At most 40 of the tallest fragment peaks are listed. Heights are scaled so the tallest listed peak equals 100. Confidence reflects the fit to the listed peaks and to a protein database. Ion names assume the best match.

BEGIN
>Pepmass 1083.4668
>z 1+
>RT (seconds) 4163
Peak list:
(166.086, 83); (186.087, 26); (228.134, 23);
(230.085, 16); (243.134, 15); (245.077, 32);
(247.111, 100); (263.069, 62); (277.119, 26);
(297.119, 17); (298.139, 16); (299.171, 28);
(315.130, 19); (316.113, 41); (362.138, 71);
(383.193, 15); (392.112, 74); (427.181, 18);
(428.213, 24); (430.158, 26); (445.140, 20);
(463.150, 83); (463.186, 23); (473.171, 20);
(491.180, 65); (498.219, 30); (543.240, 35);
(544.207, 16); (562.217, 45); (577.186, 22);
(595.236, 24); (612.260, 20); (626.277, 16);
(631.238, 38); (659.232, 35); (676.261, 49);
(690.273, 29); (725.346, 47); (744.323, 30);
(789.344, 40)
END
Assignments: 166.09 = y1 +F, 247.11 = b2 +VM(+15.99), 362.14 = b3 +D, 491.18 = b4 +E, 562.22 = b5 +A, 676.26 = b6 +N, 789.34 = b7 +L, 277.12 = y2-H2O, 298.14 = b3-CH4SO, 427.18 = b4-CH4SO, 473.17 = b4-H2O, 498.22 = b5-CH4SO, 544.21 = b5-H2O, 612.26 = b6-CH4SO, 659.23 = b6-NH3, 725.35 = b7-CH4SO, 463.19 = a4, 297.12 = internal EAN-H2O, 299.17 = internal ANL, 315.13 = internal EAN, 316.11 = internal DEA, 392.11 = internal M(+15.99)DE, 428.21 = internal EANL, 430.16 = internal DEAN, 463.15 = internal M(+15.99)DEA
Best hit: VM(+15.99)DEANLEF, probability 99%
Mods: oxidation on M2
Elemental formula: C46H70N10O18S
Cleavages seen: 7 of 8
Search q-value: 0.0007
Measured neutral mass: 1082.460 Da
Residues whose order the peaks leave open: V1-M2

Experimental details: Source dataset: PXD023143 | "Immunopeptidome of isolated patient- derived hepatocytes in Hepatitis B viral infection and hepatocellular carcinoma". The material is from Homo sapiens. Conditions of this sample: extract: HLA-I bound peptides (immunoprecipitation). No protease was added before measurement. The fragmentation method was HCD, and the measurements were made on Orbitrap Fusion Lumos.